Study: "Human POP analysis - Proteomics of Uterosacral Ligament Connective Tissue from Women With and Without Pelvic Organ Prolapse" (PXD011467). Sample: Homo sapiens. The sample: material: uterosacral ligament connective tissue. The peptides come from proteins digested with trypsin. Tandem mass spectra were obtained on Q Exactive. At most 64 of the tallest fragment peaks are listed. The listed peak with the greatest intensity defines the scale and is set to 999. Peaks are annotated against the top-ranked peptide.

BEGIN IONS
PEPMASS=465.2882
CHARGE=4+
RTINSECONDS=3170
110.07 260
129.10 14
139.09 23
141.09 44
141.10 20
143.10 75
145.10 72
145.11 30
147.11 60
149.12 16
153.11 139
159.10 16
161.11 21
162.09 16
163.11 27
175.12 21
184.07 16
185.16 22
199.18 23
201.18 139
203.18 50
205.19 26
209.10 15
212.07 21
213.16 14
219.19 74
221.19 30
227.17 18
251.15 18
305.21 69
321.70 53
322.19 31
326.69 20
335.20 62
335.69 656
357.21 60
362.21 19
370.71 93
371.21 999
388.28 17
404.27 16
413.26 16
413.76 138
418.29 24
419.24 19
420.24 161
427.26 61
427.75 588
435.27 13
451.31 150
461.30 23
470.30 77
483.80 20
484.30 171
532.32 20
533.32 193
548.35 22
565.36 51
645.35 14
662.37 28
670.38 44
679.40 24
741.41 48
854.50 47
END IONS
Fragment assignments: {"immonium H": 110.07, "internal LV-CO": 185.16, "internal LI-CO": 199.18, "internal HA": 209.10, "internal LV": 213.16, "internal LI": 227.17, "internal LH": 251.15, "tag ion": 305.21, "b3-H2O++": 326.69, "b3++": 335.69, "b4-H2O++": 362.21, "b4++": 371.21, "b5-NH3++": 419.24, "b1+": 420.24, "b5++": 427.75, "y1+": 451.31, "b6++": 484.30, "b7-NH3++": 532.32, "b2+": 533.32, "y2+": 565.36, "y3-NH3+": 662.37, "b3+": 670.38, "y3+": 679.40, "b4+": 741.41, "b5+": 854.50}
Assignment: [+304.2054]-N[+0.9840]LHALILVNNK[+304.2054] (confident)
Modifications: an iTRAQ 8-plex tag on the N-terminus, deamidation on N1 and an iTRAQ 8-plex tag on K11 | Calculated monoisotopic mass: 1857.1297 Da | Error: -3.2 ppm | Intensity explained: 69% | Protein: Decorin (DCN, P07585) | Location: 106-116 | Observed mass: 1857.124 Da | Order not fixed by the main ion series: L7-V8